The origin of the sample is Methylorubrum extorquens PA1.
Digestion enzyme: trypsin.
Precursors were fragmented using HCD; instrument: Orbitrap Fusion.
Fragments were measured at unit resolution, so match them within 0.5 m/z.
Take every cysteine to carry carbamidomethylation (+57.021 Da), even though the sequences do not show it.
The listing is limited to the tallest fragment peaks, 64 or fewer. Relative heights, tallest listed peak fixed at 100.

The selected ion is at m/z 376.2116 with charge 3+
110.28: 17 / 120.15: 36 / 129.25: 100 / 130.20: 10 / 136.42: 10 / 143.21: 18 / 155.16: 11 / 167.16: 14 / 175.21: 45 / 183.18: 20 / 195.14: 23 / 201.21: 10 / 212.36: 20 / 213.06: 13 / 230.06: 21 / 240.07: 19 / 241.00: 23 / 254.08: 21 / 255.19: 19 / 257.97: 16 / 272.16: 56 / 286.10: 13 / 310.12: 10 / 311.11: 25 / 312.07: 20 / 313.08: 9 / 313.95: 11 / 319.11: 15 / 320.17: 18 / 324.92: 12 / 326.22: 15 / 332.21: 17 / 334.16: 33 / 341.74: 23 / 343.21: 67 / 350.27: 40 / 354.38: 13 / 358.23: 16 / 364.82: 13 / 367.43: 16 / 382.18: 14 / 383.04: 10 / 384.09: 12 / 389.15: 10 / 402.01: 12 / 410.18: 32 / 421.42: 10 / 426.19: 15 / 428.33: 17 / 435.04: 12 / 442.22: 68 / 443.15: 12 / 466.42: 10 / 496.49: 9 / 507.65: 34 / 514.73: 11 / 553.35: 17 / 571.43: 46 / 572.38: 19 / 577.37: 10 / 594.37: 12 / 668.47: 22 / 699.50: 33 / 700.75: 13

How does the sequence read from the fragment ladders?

The 3+ precursor at m/z 376.2116 corresponds to a neutral mass of 1125.613 Da.

y ladder from the C-terminus, baseline water + proton = 19.018:
y1 175.21: +156.19 = R
y2 272.16: +96.95 = P
y3 343.21: +71.05 = A
y4 442.22: +99.01 = V
y5 571.43: +129.21 = E
y6 699.50: +128.07 = K/Q
What remains between the final y ion and the whole peptide (MH+)? 427.12 = residues not identified by this step

Putting the steps together: <427.12>(K/Q)EVAPR. This is not a full sequence.

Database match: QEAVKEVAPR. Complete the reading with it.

- QEAV: calculated 427.207, observed 427.12
Its calculated mass is 1125.614 Da, and the precursor gives 1125.613.

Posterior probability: 99%
Peak assignments:
  175.21 y1
  272.16 y2
  343.21 y3
  442.22 y4
  571.43 y5
  286.10 y5++
  699.50 y6
  350.27 y6++
  326.22 y3-NH3
  428.33 b4 or b8++
  443.15 y4 iso1
  572.38 y5 iso1